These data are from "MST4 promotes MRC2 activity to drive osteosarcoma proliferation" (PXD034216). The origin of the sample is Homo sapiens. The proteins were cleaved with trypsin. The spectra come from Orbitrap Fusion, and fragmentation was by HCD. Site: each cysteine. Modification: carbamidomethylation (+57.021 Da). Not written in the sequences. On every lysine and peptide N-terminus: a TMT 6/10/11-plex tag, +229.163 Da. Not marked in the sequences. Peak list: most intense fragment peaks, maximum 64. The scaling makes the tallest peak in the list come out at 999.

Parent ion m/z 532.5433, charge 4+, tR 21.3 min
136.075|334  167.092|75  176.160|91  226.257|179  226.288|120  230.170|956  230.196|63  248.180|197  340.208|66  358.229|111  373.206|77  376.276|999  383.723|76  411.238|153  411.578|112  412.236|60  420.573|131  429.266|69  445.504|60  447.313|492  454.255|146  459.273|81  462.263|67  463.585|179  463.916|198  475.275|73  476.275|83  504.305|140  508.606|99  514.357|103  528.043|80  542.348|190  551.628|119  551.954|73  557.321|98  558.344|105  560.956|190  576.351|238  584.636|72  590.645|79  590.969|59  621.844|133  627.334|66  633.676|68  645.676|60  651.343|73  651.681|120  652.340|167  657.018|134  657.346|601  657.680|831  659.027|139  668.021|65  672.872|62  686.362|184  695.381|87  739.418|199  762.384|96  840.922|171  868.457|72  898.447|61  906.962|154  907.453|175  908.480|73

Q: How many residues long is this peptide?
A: 11 residues long.

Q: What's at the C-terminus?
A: The residue is lysine (K).

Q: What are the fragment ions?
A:
* 376.276 = y1 +K
* 447.313 = y2 +A
* 576.351 = y3 +E
* 739.418 = y4 +Y
* 868.457 = y5 +E
* 420.573 = b6^3+
* 463.585 = b7^3+ +E
* 840.922 = b9^2+ +YE
* 560.956 = b9^3+
* 584.636 = b10^3+ +A
* 558.344 = y3-18
* 627.334 = b3-17
* 557.321 = b5-17^2+
* 621.844 = b6-17^2+
* 686.362 = b7-17^2+
* 528.043 = precursor-18^4+
* 136.075 = immonium Y
* 230.170 = whole tag
* 463.916 = b7^3+ 13C

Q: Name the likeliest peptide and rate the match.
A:
#1 EREEKEEYEAK: 99%

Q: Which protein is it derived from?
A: Centrosome and spindle pole-associated protein 1 (CSPP1, Q1MSJ5), residues 650 to 660.

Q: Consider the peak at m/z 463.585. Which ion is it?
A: The ion b7^3+ gives the peak at m/z 463.585; it corresponds to the first 7 residues (EREEKEE), charge 3+.

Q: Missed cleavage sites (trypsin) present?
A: 2, C-terminal to R2 and K5.

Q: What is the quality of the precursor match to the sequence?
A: With a calculated m/z of 532.5439, the error comes to -1.1 ppm.